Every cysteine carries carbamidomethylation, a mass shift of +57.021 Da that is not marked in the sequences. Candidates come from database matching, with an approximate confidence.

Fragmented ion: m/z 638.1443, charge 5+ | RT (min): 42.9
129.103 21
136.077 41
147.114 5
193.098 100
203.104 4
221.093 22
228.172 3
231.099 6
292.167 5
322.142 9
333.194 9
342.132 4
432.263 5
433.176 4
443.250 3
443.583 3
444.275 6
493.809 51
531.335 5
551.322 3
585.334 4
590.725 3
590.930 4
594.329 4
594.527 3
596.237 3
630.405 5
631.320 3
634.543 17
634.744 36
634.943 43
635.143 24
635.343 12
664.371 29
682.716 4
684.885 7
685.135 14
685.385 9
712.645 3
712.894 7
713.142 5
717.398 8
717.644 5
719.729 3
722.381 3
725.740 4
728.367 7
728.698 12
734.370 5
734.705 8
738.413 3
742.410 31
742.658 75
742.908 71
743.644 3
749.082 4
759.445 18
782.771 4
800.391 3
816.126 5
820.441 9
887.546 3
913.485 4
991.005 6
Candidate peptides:
#1 GYTEYKVTAQFISKKDPEDVKEVVVWK 0.99
Modifications: none
Chemical formula: C148H228N34O44
Share of listed intensity explained: 62%
Bond coverage: 15 of 26
From protein: Sorting nexin-15 (SNX15, Q9NRS6)
Protein positions: 24-50
Neutral mass: 3185.685 Da
What each peak is: y(1)-H2O+ 129.103 | imm Y 136.077 | y(1)+ 147.114 | a(2)+ 193.098 | internal TE-CO 203.104 | b(2)+ 221.093 | internal KV 228.172 | internal TE 231.099 | internal YK 292.167 | b(3)+ 322.142 | y(2)+ 333.194 | internal DPE 342.132 | y(3)+ 432.263 | b(4)-H2O+ 433.176 | y(11)+++ 443.250 | y(11)+++ iso1 443.583 | y(7)++ 444.275 | y(8)++ 493.809 | y(4)+ 531.335 | y(9)++ 551.322 | b(5)-H2O+ 596.237 | y(5)+ 630.405 | parent-H2O^5 634.543 | parent-NH3^5 634.744 | parent-NH3^5 iso1 634.943 | parent-NH3^5 iso2 635.143 | parent-NH3^5 iso3 635.343 | y(11)++ 664.371 | y(17)+++ 682.716 | b(19)+++ 734.370 | b(19)+++ iso1 734.705 | y(19)+++ 749.082 | y(6)+ 759.445 | y(20)+++ 782.771 | y(7)+ 887.546

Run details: The sample was taken from Homo sapiens. Peptides were produced with trypsin as the protease. The peptide ions were fragmented by HCD.